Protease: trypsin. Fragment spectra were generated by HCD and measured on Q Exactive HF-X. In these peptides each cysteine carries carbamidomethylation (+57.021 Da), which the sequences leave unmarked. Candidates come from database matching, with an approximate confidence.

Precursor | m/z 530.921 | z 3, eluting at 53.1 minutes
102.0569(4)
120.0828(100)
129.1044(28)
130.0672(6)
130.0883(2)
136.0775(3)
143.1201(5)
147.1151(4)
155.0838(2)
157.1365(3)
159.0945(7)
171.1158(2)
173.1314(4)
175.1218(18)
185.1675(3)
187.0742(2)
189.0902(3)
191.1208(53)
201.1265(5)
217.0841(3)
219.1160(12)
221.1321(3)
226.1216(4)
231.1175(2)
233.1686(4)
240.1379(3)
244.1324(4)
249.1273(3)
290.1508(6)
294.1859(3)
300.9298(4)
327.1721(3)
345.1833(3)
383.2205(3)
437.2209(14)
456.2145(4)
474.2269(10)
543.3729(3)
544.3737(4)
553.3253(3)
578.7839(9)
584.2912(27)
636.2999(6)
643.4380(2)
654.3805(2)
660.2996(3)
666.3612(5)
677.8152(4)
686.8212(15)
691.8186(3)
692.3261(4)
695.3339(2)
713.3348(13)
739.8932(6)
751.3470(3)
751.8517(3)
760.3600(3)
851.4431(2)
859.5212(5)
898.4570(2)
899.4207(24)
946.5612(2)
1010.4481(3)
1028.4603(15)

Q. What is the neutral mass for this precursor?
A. M = (m/z − 1.00728) × 3 = 1589.741 Da.

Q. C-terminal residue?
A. R (arginine).

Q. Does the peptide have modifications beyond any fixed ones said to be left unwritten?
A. Modifications to report: none.

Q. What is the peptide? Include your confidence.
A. AFTDKEWEFFDR [firm]

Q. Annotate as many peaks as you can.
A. [(102.0569, "imm(E)"), (120.0828, "imm(F)"), (159.0945, "imm(W)"), (175.1218, "y1"), (189.0902, "internal TD-CO"), (191.1208, "a2"), (217.0841, "internal TD"), (219.1160, "b2"), (221.1321, "internal FT-CO"), (231.1175, "internal FT-H2O"), (244.1324, "internal DK"), (249.1273, "internal FT"), (290.1508, "y2"), (327.1721, "internal TDK-H2O"), (345.1833, "internal TDK"), (437.2209, "y3"), (474.2269, "internal TDKE"), (578.7839, "y8^2"), (584.2912, "y4"), (636.2999, "y9^2"), (677.8152, "y10-H2O^2"), (686.8212, "y10^2"), (695.3339, "y5-H2O"), (713.3348, "y5"), (751.3470, "y11-H2O^2"), (751.8517, "y11-NH3^2"), (760.3600, "y11^2"), (899.4207, "y6"), (1010.4481, "y7-H2O"), (1028.4603, "y7")]

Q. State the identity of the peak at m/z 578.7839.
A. The signal at m/z 578.7839 is annotated y8^2: the last 8 residues (KEWEFFDR), charge 2+.

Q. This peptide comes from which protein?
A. 2,3-bisphosphoglycerate-independent phosphoglycerate mutase (pgm, A0A2X0R8V4, Brochothrix thermosphacta), residues 270 to 281; number of other genes with the same peptide: 1.